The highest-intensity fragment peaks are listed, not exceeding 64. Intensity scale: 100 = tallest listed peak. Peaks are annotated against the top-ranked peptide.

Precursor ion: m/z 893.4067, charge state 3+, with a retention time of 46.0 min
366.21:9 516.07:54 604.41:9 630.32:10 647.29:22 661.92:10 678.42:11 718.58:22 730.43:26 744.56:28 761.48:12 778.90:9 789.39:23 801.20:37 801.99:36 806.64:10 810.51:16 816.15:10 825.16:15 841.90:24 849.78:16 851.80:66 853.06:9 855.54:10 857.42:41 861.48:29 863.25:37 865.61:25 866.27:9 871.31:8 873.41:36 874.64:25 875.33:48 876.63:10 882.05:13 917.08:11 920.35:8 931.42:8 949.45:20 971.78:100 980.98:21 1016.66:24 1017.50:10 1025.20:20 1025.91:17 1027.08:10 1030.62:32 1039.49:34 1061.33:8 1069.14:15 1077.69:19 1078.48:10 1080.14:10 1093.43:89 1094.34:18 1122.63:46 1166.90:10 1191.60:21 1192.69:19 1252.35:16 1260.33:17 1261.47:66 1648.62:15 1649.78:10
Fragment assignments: 366.21 b3^2+, 516.07 b6^2+, 630.32 y6-NH3, 647.29 y6, 789.39 y8, 801.20 b10^2+, 810.51 b4-H2O, 825.16 y14^2+, 865.61 b11^2+, 873.41 y15-H2O^2+, 931.42 y9-H2O, 949.45 y9, 980.98 b13^2+, 1016.66 b14^2+, 1030.62 b6, 1191.60 y11, 1192.69 y11 M+1, 1648.62 y14, 1649.78 y14 M+1
Best hit: (+229.16)-GK(+229.16)SPSDC(+57.02)C(+57.02)HNQC(+57.02)AAGC(+57.02)TGPR - near certain, 99%
Mods: a TMT 6/10/11-plex tag on the N-terminus, a TMT 6/10/11-plex tag on K2, carbamidomethylation on C7, carbamidomethylation on C8, carbamidomethylation on C12 and carbamidomethylation on C16 | Molecular formula: C99[13C]8H174N34[15N]2O36S4 | Calculated mass: 2677.1983 Da | Precursor mass error: -0.0 ppm | Bonds covered: 8 of 19 | Protein match: Epidermal growth factor receptor (EGFR, P00533) | Precursor neutral mass: 2677.198 Da | Order not fixed by the main ion series: G1-S3, P4-D6, C7-H9, G15-R20

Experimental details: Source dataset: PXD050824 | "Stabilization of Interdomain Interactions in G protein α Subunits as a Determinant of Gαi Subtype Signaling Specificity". The sample was sourced from Homo sapiens. The proteins had been digested by trypsin. How were the spectra acquired? On Orbitrap Fusion, using CID. Low-resolution MS/MS; allow 0.5 m/z on fragment masses.